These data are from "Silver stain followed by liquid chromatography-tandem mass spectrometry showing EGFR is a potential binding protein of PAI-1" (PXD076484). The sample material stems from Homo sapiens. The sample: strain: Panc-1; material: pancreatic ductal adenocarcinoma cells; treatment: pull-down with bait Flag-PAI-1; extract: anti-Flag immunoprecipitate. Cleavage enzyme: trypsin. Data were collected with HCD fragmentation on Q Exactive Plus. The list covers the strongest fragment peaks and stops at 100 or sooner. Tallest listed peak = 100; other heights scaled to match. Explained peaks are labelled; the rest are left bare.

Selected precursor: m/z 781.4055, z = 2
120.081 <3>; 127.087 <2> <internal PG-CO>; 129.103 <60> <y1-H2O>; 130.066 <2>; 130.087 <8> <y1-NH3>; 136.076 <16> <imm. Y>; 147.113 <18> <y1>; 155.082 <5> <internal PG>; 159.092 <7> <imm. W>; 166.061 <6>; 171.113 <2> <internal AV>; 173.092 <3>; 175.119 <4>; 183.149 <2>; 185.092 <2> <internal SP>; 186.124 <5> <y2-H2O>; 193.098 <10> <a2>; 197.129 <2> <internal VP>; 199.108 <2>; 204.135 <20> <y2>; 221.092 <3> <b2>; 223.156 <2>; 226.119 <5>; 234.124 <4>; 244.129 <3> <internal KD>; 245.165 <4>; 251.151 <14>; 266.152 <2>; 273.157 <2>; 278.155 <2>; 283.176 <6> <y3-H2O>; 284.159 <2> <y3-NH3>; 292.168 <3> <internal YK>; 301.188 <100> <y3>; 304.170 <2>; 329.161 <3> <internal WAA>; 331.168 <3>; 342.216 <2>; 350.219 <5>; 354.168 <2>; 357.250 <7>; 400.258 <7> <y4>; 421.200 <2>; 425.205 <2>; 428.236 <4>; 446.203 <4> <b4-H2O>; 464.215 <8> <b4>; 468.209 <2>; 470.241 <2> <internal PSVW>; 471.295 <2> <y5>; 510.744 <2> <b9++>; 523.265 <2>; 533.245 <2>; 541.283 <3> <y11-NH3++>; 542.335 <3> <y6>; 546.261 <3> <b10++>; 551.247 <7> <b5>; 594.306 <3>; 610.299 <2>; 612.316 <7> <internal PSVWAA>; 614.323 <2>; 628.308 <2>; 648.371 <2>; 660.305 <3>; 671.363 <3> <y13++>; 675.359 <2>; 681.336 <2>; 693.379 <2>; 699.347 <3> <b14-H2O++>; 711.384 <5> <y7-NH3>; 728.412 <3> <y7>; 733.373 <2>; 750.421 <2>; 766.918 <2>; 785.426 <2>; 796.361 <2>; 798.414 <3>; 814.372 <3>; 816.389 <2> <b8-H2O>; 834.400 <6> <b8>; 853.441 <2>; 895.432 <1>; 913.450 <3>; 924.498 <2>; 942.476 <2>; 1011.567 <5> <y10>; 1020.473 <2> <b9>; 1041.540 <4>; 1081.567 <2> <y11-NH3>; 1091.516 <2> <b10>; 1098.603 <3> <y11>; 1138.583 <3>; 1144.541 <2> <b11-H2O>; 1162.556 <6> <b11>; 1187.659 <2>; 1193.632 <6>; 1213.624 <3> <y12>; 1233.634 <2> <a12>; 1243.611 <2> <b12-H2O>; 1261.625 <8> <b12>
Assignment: GYKDSPSVWAAVPGK (prob. 0.99)
Modifications: none
Chemical formula: C72H108N18O21
Precursor mass error: +1.8 ppm
Backbone bonds with an ion: 11 of 14
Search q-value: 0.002
Source protein: Profilin-1 (PFN1, P07737)